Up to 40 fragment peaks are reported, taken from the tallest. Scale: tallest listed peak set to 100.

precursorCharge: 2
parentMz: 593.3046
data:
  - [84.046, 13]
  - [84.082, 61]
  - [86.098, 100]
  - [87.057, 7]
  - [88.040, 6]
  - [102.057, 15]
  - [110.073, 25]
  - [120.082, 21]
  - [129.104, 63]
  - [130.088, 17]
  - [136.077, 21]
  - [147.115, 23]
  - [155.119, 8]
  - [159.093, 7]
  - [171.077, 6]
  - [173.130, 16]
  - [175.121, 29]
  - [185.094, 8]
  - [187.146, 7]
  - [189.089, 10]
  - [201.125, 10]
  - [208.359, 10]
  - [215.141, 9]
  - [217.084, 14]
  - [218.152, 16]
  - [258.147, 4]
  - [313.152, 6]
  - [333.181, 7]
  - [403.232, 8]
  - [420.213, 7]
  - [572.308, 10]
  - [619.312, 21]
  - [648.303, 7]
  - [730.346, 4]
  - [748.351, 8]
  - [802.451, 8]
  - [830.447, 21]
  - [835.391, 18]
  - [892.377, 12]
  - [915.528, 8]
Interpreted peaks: 147.115 [y(1) +K], 218.152 [y(2) +A], 333.181 [y(3) +N[+0.9840]], 420.213 [y(4) +S], 619.312 [y(6) +QA], 129.104 [y(1)-H2O], 130.088 [y(1)-NH3], 201.125 [y(2)-NH3], 84.046 [Imm-Q-NH3], 84.082 [Imm-K-NH3], 86.098 [Imm-L/I]
Proposed peptide: [+42.0106]-PVSQLQASN[+0.9840]AK
Certainty: 0.99
Backbone bonds with an ion: 5 of 10 | Precursor neutral mass: 1184.595 Da

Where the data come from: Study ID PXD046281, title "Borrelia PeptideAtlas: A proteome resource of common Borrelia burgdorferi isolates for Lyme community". Biological source: Borreliella burgdorferi. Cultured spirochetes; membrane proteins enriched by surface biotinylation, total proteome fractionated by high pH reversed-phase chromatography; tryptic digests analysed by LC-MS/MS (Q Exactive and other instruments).